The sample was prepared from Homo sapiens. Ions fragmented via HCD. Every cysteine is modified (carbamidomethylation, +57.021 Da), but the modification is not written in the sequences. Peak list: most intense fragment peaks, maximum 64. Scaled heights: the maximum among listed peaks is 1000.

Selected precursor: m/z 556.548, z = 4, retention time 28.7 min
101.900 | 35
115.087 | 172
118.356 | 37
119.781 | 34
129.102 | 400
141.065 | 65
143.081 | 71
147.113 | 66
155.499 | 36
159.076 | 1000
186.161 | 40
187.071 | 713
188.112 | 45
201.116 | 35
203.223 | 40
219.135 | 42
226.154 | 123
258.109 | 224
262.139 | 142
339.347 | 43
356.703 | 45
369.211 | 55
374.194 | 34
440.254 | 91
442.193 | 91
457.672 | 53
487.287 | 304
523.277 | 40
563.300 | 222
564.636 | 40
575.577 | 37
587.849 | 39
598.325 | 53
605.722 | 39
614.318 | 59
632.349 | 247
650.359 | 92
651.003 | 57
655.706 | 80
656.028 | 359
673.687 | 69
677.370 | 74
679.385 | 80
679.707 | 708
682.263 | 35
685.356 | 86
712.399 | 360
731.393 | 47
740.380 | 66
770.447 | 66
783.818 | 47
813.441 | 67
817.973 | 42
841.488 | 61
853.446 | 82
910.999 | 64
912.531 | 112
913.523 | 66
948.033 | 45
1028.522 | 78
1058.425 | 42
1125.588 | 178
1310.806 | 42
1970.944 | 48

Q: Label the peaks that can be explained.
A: 147.113 -> y_1 +K, 262.139 -> y_2 +D, 487.287 -> y_4 +PK, 712.399 -> y_6 +PQ, 356.703 -> y_6++, 813.441 -> y_7 +T, 1125.588 -> y_10 +PSQ, 563.300 -> y_10++, 632.349 -> y_17+++, 656.028 -> y_18+++ +A, 679.707 -> y_19+++ +A, 187.071 -> b_2 +DA, 258.109 -> b_3 +A, 598.325 -> b_12++, 129.102 -> y_1-H2O, 910.999 -> y_16-NH3++, 159.076 -> a_2, 115.087 -> internal AA-CO, 143.081 -> internal AA, 226.154 -> internal KP

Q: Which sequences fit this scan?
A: DAAAGITRN(deam)VKPSQTPQPKDK
Estimated probability: 0.99

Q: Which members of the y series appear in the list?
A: y1, y2, y4, y6, y7, y10, y17, y18 and y19.